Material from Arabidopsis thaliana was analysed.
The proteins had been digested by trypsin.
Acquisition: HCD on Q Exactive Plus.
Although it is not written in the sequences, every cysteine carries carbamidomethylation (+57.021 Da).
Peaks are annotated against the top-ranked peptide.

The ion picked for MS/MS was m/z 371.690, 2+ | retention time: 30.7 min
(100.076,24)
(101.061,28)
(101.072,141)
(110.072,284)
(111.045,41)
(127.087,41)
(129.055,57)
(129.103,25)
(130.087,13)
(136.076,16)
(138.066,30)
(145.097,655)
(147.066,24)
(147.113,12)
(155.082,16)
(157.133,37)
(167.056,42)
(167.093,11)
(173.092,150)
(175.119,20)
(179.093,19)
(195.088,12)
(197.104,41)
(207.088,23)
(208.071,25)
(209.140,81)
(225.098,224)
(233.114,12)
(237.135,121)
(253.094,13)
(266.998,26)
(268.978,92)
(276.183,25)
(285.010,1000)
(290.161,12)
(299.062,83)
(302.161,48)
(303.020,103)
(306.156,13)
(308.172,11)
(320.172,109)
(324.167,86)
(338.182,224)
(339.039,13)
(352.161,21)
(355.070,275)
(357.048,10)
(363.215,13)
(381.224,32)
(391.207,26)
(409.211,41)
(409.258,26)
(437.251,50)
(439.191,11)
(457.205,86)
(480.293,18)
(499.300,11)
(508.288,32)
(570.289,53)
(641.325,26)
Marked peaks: y2 +VD (233.114); y4 +SH (457.205); y5 +L (570.289); y6 +A (641.325); b2 +TA (173.092); y3-H2O (352.161); y4-H2O (439.191); b2-H2O (155.082); a2 (145.097); int. SHV-H2O (306.156); int. LSH-H2O (320.172); int. SHV (324.167); int. LSH (338.182); int. LSHV (437.251); immonium H (110.072)
Top hit: TALSHVD (confidence 0.60)